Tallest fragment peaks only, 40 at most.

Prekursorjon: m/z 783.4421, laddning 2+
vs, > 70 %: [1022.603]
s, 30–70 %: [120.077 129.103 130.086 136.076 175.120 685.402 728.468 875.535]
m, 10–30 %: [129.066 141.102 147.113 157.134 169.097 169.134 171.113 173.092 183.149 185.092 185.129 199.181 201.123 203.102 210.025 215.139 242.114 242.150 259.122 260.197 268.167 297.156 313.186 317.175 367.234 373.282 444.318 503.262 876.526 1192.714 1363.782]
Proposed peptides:
1) TTGNGLFFGGGLALLK [secure, 99%]
Formula: C73H116N18O20; Theoretical neutral mass: 1564.8613 Da; Cleavages seen: 9 of 15; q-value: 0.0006; Protein match: Ammonium transporter (MELA_01474, A0A564ZKM4); Protein positions: 411-426; Organism: Candidatus Methylomirabilis
Assigned peaks:
* 147.113 = y1
* 260.197 = y2
* 373.282 = y3
* 444.318 = y4
* 728.468 = y8
* 875.535 = y9
* 1022.603 = y10
* 1192.714 = y12
* 1363.782 = y14
* 203.102 = b2
* 129.103 = y1-H2O
* 130.086 = y1-NH3
* 185.092 = b2-H2O
* 242.114 = b3-H2O
* 157.134 = internal LA-CO
* 171.113 = internal GL
* 185.129 = internal LA
* 242.150 = internal GLA

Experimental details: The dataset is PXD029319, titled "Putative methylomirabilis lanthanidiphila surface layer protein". Sample organism: Candidatus Methylomirabilis lanthanidiphila. Conditions of this sample: material: enriched S-layer patches from bioreactor enrichment culture; medium: nitrite mineral medium with methane; extract: S-layer enrichment (SDS boiling, ultracentrifugation). Cleavage enzyme: trypsin. Instrument | Q Exactive.